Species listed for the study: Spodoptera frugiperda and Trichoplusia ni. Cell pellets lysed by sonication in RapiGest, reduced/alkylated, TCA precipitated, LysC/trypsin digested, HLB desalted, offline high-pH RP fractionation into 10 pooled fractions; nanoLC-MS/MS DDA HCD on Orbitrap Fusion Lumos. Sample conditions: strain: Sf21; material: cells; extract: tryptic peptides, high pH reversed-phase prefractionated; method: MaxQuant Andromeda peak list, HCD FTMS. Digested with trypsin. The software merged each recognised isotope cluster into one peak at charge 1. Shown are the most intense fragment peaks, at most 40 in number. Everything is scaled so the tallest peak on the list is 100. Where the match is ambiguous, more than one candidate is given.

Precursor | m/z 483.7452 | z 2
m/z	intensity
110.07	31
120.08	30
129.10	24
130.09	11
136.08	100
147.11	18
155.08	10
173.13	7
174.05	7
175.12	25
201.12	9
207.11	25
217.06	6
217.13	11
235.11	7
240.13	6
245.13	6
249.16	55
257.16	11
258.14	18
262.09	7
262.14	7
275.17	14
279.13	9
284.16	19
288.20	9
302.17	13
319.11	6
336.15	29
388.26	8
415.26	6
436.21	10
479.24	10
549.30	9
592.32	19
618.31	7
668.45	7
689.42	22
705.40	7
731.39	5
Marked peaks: 175.12 y(1) +R | 479.24 y(3) +NW[Trp->Kynurenin] | 592.32 y(4) +I | 705.40 y(5) +I | 262.09 b(2) +M[Oxidation]N
Sequence: M[Oxidation]NIINW[Trp->Kynurenin]R (low)
Precursor neutral mass: 965.476 Da